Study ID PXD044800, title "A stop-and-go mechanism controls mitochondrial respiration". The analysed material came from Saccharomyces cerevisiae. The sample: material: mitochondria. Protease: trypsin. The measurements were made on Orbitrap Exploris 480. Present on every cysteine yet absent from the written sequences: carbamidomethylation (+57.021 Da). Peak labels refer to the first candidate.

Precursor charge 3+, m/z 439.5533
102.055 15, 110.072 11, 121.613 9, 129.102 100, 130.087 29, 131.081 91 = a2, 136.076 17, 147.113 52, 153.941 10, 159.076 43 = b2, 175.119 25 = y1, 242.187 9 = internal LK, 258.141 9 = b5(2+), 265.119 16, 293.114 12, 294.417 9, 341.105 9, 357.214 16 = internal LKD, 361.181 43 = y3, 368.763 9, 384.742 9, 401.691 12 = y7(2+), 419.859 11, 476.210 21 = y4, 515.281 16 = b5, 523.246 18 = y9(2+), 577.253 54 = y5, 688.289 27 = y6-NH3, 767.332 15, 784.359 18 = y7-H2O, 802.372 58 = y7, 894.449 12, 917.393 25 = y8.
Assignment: SALKDPQTDADR
Match confidence: secure, 99%
Modified residues: none; Formula: C53H89N17O22; Calculated monoisotopic mass: 1315.6368 Da; Precursor mass error: +1.0 ppm; Backbone bonds with an ion: 8 of 11; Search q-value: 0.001; Protein match: Cytochrome b-c1 complex subunit Rieske, mitochondrial (RIP1, P08067); Location: 135-146; Organism: Saccharomyces cerevisiae; Neutral mass: 1315.638 Da; Residues whose order the peaks leave open: S1-A2, P6-Q7, A10-D11